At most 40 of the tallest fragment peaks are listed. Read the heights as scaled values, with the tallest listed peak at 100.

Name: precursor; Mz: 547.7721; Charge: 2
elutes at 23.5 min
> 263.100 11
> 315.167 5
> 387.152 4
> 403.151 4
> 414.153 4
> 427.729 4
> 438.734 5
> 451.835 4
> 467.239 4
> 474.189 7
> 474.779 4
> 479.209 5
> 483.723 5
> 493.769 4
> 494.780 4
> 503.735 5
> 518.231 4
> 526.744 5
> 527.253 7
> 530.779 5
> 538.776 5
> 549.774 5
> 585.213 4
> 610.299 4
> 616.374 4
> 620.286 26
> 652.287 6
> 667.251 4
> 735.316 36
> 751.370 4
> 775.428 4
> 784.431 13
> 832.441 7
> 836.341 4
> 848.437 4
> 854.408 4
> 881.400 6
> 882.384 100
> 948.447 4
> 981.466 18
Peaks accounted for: 620.29 -> y6; 735.32 -> y7 +D; 882.38 -> y8 +F; 981.47 -> y9 +V; 948.45 -> b9; 538.78 -> parent-H2O^2; 387.15 -> internal-DAAE
Candidates:
1) IVFDSDAAEK | 99%
Elemental formula: C48H75N11O18 | Monoisotopic mass: 1093.5292 Da | Matched intensity: 53% | From protein: Pyruvate, phosphate dikinase (CA606_05865, A0A290MIS4) | Position in protein: 427-436 | Order not fixed by the main ion series: S5-E9

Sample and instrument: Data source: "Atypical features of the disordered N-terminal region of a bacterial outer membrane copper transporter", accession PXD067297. Origin (species): Caulobacter vibrioides NA1000. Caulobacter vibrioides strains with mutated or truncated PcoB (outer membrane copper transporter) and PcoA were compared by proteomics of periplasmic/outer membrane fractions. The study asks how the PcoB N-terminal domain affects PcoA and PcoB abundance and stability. The sample: strain: NA1000; medium: PYE. Enzyme used for proteolysis: trypsin. The data come from timsTOF Pro.